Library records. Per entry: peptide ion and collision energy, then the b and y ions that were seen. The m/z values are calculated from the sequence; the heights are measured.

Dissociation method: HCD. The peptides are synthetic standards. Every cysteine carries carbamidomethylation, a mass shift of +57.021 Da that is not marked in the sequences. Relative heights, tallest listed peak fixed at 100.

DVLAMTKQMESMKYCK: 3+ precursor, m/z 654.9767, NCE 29
BEGIN PEAKS
147.113/31.8 [y1]
215.103/71.6 [b2]
307.143/15.6 [y2]
328.187/32.6 [b3]
399.224/12.6 [b4]
408.691/6.2 [y6^2+]
470.207/14.4 [y3]
598.302/8.3 [y4]
666.809/15.0 [y10^2+]
717.333/33.5 [y11^2+]
782.853/52.5 [y12^2+]
816.374/15.5 [y6]
818.372/100.0 [y13^2+]
874.914/96.2 [y14^2+]
945.417/13.1 [y7]
1076.457/11.3 [y8]
1204.516/9.8 [y9]
END PEAKS

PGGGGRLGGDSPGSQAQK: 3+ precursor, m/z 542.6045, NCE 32
BEGIN PEAKS
147.113/9.6 [y1]
155.081/9.9 [b2]
212.103/2.0 [b3]
275.171/4.6 [y2]
346.208/4.2 [y3]
358.190/8.6 [y7^2+]
401.706/1.5 [y8^2+]
412.704/10.2 [b10^2+]
456.220/8.2 [b11^2+]
504.746/1.3 [b12^2+]
516.241/3.7 [y11^2+]
533.257/6.1 [b13^2+]
561.299/2.1 [y5]
576.773/3.5 [b14^2+]
618.321/4.9 [y6]
640.803/6.3 [b15^2+]
676.321/4.4 [b16^2+]
707.855/3.3 [y15^2+]
715.373/9.2 [y7]
736.366/26.0 [y16^2+]
740.350/2.2 [b17^2+]
764.877/100.0 [y17^2+]
802.405/7.1 [y8]
824.401/5.4 [b10]
911.433/5.9 [b11]
END PEAKS

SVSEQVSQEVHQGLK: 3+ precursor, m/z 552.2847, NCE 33
BEGIN PEAKS
147.113/14.0 [y1]
159.113/100.0 [y3^2+]
187.108/26.4 [b2]
260.197/2.6 [y2]
274.140/2.8 [b3]
317.218/5.8 [y3]
445.277/5.7 [y4]
513.272/10.0 [y9^2+]
562.807/6.3 [y10^2+]
582.336/12.8 [y5]
626.836/10.2 [y11^2+]
681.404/6.0 [y6]
691.357/4.1 [y12^2+]
717.341/1.8 [b7]
734.873/26.3 [y13^2+]
810.447/7.8 [y7]
938.505/4.1 [y8]
1025.537/18.7 [y9]
1124.606/7.3 [y10]
1252.664/1.6 [y11]
END PEAKS